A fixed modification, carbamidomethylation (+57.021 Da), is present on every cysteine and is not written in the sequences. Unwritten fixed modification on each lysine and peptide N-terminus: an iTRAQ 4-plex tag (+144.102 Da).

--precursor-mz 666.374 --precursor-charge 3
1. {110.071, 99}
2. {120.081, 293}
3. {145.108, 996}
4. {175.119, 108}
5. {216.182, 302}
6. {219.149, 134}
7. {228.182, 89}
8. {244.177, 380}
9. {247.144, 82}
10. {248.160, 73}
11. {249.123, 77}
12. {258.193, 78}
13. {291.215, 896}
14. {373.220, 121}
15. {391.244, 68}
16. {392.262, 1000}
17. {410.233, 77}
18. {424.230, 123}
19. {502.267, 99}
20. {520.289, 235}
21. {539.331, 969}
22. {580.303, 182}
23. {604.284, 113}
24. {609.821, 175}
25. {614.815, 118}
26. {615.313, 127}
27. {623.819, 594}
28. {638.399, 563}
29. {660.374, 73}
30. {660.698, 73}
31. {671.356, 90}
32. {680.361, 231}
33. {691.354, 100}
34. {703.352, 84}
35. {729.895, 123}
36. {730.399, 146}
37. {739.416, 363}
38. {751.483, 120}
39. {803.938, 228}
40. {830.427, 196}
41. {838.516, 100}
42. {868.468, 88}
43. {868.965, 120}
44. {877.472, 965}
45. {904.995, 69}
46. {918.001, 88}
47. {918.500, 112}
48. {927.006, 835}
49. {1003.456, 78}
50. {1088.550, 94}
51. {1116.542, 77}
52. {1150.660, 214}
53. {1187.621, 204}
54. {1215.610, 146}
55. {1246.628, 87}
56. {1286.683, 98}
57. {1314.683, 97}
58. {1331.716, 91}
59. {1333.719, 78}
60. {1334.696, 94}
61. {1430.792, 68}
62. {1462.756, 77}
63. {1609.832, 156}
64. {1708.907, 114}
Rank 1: VFEGNRPTNSIVFTK
Probability correct: 0.99
PTMs: only the fixed ones
Bond coverage: 11 of 14
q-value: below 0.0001
Fragment ions: imm. F 120.081, intact tag 145.108, a_1 216.182, internal-VF-CO 219.149, b_1 244.177, internal-VF 247.144, internal-FT 249.123, y_1 291.215, b_2 391.244, y_2 392.262, b_6²⁺ 424.230, b_3 520.289, y_3 539.331, b_9²⁺ 580.303, b_10-H2O²⁺ 614.815, b_10-H2O²⁺ isotope 615.313, b_10²⁺ 623.819, y_4 638.399, precursor-H2O³⁺ 660.374, precursor-NH3³⁺ 660.698, b_11-H2O²⁺ 671.356, b_11²⁺ 680.361, b_5 691.354, b_12²⁺ 729.895, b_12²⁺ isotope 730.399, y_12²⁺ 739.416, y_5 751.483, y_13²⁺ 803.938, b_6-NH3 830.427, y_6 838.516, y_14-H2O²⁺ 868.468, y_14-NH3²⁺ 868.965, y_14²⁺ 877.472, y_9 1150.660, b_10 1246.628

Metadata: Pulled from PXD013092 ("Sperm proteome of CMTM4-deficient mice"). The material is from Mus musculus. Proteins were digested with trypsin. Spectra from Q Exactive.